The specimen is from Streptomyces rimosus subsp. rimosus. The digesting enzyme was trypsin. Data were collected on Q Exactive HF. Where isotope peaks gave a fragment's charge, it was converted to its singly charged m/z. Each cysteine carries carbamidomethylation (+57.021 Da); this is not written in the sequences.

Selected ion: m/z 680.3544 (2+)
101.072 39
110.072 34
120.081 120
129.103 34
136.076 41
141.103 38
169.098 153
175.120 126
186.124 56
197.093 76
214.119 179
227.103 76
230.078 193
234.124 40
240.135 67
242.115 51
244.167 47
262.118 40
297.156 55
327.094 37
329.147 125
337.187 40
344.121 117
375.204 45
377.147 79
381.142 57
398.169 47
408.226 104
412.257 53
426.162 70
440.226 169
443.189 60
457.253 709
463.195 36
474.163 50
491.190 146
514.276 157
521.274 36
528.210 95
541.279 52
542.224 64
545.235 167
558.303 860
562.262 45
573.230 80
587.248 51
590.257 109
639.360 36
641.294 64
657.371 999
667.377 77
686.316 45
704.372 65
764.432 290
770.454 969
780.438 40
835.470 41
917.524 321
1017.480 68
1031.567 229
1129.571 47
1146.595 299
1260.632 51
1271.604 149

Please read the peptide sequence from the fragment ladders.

The precursor m/z of 680.3544 at charge 2+ translates to a neutral mass of 1358.694 Da.

Take water plus a proton (19.018) as the start and read the y series from the C-terminus:
y1 175.120: +156.102 = R
y(n) 457.253: +282.133 = a stretch of undetermined residues
y(n) 558.303: +101.050 = T
y(n) 657.371: +99.068 = V
y(n) 770.454: +113.083 = L/I
y(n) 917.524: +147.070 = F
y(n) 1031.567: +114.043 = N
y(n) 1146.595: +115.028 = D
y(n) 1260.632: +114.037 = N
MH+ - last y ion: 99.07 = V

With a proton (1.007) as the starting point, the b ladder from the N-terminus reads:
b2 214.119: +213.112 = possibly G + R, or N + V
b3 329.147: +115.028 = D
b4 443.189: +114.042 = N
b5 590.257: +147.068 = F

Partial sequence: VNDNFLVT[gap 282.133]R. Any L could be I.

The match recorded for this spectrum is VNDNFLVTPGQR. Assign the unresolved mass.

PGQ weighs 282.133, for the gap of 282.133.
Whole peptide: calculated 1358.694 Da, measured 1358.694.

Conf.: very strong
Identified fragments: {"y_1": 175.120, "y_4": 457.253, "y_5": 558.303, "y_6": 657.371, "y_7": 770.454, "y_8": 917.524, "y_9": 1031.567, "y_10": 1146.595, "y_11": 1260.632, "b_2": 214.119, "b_3": 329.147, "b_4": 443.189, "b_5": 590.257, "y_4-NH3": 440.226, "y_5-NH3": 541.279, "y_6-H2O": 639.360, "y_10-NH3": 1129.571, "b_2-NH3": 197.093, "b_4-NH3": 426.162, "b_5-NH3": 573.230, "b_6-NH3": 686.316, "a_2": 186.124, "a_5": 562.262, "internal-ND": 230.078, "internal-NF-CO": 234.124, "internal-NF": 262.118, "internal-NDN": 344.121, "internal-NFL": 375.204, "internal-DNF": 377.147, "internal-NDNF": 491.190, "Q immonium": 101.072, "F immonium": 120.081}